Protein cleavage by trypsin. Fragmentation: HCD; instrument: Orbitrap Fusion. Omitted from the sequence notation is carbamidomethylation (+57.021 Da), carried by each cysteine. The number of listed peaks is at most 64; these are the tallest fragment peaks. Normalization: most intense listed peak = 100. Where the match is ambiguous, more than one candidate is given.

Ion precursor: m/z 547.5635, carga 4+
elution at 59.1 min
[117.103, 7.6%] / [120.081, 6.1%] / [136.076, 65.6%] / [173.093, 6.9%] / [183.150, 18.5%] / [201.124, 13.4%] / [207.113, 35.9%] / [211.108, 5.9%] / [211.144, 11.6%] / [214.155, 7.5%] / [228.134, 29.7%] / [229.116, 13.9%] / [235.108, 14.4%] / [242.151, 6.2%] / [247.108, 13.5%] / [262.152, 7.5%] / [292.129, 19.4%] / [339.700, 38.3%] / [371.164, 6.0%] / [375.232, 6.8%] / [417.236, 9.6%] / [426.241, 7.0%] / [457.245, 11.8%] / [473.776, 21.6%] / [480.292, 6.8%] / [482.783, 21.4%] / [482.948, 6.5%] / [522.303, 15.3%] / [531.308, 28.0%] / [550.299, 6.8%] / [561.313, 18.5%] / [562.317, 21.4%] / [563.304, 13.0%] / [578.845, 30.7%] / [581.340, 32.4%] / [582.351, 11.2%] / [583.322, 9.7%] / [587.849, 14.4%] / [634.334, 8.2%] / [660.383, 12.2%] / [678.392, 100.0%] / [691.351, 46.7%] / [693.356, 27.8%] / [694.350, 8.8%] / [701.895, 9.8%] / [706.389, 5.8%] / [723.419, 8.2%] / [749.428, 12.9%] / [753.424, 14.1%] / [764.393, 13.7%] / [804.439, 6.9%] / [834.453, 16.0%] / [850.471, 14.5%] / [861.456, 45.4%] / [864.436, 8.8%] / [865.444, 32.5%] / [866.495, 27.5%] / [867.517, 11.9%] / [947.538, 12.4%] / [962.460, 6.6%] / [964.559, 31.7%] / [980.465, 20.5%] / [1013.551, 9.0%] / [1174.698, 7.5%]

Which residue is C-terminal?
Lysine, written K.

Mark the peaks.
{"imm. Y": 136.08, "internal TA": 173.09, "internal LP-CO": 183.15, "internal LP": 211.14, "a2": 214.16, "b2": 242.15, "y6++": 339.70, "b7-H2O++": 417.24, "b7++": 426.24, "b8-H2O++": 473.78, "b4-NH3": 480.29, "b8++": 482.78, "b9-H2O++": 522.30, "b9++": 531.31, "b10-H2O++": 578.85, "y5": 581.34, "b10++": 587.85, "y6-H2O": 660.38, "y6": 678.39, "b6-NH3": 706.39, "b6": 723.42, "y7": 749.43, "b7-NH3": 834.45, "y8": 850.47, "b8-NH3": 947.54, "b8": 964.56, "y9": 1013.55, "b10": 1174.70}

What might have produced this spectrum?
{"QLVRPEQLPIYTAPPLHSK": "99%"}

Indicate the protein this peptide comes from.
MICOS complex subunit (Apool, A6IV95), residues 34 to 52 (other genes whose proteins hold it: 1).